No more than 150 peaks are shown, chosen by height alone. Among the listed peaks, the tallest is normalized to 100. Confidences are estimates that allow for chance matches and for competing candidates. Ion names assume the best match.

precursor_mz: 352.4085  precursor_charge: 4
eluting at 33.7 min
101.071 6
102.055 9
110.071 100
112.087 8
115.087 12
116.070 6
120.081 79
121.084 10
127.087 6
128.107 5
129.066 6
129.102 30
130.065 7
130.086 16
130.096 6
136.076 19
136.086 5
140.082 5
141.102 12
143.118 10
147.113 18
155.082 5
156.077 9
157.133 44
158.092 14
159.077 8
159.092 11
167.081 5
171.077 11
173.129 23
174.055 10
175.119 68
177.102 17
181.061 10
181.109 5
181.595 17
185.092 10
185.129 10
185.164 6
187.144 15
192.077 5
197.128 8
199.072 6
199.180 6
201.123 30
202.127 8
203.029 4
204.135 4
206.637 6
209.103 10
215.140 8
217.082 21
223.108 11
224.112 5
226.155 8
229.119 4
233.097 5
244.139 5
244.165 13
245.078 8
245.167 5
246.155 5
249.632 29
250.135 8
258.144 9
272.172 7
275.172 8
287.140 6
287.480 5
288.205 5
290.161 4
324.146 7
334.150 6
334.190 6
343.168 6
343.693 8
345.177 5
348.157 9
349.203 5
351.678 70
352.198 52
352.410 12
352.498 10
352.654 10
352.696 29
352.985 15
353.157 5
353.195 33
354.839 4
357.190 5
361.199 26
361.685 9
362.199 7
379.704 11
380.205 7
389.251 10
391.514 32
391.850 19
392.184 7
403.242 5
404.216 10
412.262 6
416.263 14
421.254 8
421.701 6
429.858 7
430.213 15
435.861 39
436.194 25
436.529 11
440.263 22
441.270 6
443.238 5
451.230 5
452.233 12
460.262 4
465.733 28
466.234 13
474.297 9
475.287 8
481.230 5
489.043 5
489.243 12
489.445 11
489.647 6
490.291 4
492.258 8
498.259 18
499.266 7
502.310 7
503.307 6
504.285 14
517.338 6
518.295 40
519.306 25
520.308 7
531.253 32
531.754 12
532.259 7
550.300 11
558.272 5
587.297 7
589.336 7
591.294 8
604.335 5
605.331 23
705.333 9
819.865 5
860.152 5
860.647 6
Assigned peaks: 102.055 -> Imm-E, 110.071 -> Imm-H, 112.087 -> Imm-R-NH3, 120.081 -> Imm-F, 121.084 -> Imm-F iso1, 158.092 -> y1-NH3, 175.119 -> y1, 199.072 -> b2-H2O, 217.082 -> b2, 287.140 -> y6^3, 348.157 -> parent-NH3^4, 352.410 -> parent^4, 361.685 -> y5^2, 421.701 -> y6-NH3^2, 430.213 -> y6^2, 435.861 -> y10^3, 436.194 -> y10^3 iso1, 436.529 -> y10^3 iso2, 443.238 -> y3-NH3, 460.262 -> y3, 465.733 -> y7^2, 466.234 -> y7^2 iso1, 531.253 -> y8^2, 531.754 -> y8^2 iso1, 532.259 -> y8^2 iso2, 558.272 -> y4-NH3, 705.333 -> y5-NH3
Peptide: TDEMAHFDRER
Estimated confidence: 99%
Next best: none
Mass error: +0.3 ppm; Cleavages seen: 8 of 10; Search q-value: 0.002; Order not shown by the fragments: F7-D8, R9-E10

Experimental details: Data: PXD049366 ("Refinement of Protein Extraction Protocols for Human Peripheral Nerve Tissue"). Origin (species): Homo sapiens. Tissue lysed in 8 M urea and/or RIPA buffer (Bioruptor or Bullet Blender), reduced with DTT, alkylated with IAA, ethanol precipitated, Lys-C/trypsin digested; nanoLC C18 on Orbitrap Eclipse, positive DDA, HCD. The protease here was trypsin. MS instrument: Orbitrap Eclipse | fragmentation: HCD.